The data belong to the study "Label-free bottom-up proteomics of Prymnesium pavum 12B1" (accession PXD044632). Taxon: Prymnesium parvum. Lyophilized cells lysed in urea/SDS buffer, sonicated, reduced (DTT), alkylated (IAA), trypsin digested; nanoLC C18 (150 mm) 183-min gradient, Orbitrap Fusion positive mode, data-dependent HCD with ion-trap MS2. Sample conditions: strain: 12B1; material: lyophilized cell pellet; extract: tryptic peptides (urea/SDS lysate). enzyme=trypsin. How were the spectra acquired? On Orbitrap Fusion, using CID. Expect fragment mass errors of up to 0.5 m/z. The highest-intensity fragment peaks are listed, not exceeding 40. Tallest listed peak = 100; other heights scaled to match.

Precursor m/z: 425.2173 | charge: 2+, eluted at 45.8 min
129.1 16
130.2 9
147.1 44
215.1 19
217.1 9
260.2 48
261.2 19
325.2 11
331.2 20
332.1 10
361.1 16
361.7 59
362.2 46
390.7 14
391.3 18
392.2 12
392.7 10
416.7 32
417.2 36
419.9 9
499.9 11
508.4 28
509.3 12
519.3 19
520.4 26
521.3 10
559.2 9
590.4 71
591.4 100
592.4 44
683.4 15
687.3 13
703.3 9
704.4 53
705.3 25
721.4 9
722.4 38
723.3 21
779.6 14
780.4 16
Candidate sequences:
  AGMAQMLK (confident, 99%)
Molecular formula: C35H64N10O10S2 | Calculated monoisotopic mass: 848.4248 Da | Bonds covered: 5 of 7 | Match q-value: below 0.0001 | From protein: pyridoxal 5'-phosphate synthase (glutamine hydrolyzing) (AB1Y20_006177, A0AB34J3T8) | Neutral mass: 848.420 Da | Stretches of unproven order: A1-G2, M6-L7
Fragment matches:
  590.4 y5
  260.2 b3 or y2
  147.1 y1
  416.7 precursor-18^2
  331.2 b4
  519.3 y4
  391.3 y3
  129.1 b2
  721.4 y6
  703.3 b7